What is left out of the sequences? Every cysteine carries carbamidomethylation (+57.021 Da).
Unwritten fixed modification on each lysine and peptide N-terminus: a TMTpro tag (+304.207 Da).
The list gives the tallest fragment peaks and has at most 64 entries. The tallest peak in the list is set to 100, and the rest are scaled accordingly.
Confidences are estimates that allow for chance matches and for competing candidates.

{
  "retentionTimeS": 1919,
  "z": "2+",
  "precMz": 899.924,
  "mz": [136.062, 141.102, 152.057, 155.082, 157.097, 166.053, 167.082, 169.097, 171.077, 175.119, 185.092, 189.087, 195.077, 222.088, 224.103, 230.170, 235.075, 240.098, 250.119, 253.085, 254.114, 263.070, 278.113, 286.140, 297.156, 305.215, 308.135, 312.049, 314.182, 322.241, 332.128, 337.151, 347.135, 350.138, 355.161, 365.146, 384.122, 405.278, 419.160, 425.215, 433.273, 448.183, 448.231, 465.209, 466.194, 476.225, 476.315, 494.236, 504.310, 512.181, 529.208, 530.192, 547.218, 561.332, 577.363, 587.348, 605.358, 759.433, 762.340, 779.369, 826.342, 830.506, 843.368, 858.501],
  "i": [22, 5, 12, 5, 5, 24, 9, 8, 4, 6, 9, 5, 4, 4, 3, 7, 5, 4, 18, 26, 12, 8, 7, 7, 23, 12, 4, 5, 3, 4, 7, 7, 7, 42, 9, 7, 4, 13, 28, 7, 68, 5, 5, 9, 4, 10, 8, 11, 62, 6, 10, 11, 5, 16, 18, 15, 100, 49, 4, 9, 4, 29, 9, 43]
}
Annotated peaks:
166.05  y(1)
253.09  y(2)
350.14  y(3)
433.27  b(1)
504.31  b(2)
605.36  b(3)
759.43  b(5)
858.50  b(6)
189.09  y(2)-CH4SO
235.08  y(2)-H2O
286.14  y(3)-CH4SO
332.13  y(3)-H2O
419.16  y(4)-H3PO4
547.22  y(5)-H3PO4
843.37  y(8)-H3PO4
587.35  b(3)-H2O
405.28  a(1)
476.32  a(2)
577.36  a(3)
830.51  a(6)
141.10  int PA-CO
155.08  int PG
157.10  int GV
167.08  int PS-H2O
169.10  int PA
185.09  int PS
297.16  int PAQ
425.22  int PAQQ
305.22  tag ion
Proposed peptide: QATPGVPAQQS(+79.97)PSM(+15.99) (99%)
PTMs: phosphorylation on S11 and oxidation on M14
Chemical formula: C66[13C]7H121N18[15N]2O28PS
Intensity explained: 71%
Bond coverage: 8 of 13
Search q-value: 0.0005
Source protein: Lysine-specific histone demethylase 1A (Kdm1a, Q6ZQ88)
Species: Mus musculus
Measured neutral mass: 1797.833 Da
Order not fixed by the main ion series: P4-G5, P7-S11

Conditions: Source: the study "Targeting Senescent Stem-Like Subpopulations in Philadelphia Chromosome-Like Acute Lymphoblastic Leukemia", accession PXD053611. Sample from Mus musculus. Sample details: run type: fraction series; material: leukemia cells from xenograft; health: CRLF2-rearranged Ph-like B-cell acute lymphoblastic leukemia; treatment: ruxolitinib in vivo; extract: TiO2 phosphopeptide enrichment; mixed channels: ruxolitinib 0, 3, 7, 28, 56 days in two xenograft models; fraction: 8. The peptides result from digestion with trypsin. The mass spectrometer used was Q Exactive HF, with HCD as the fragmentation method.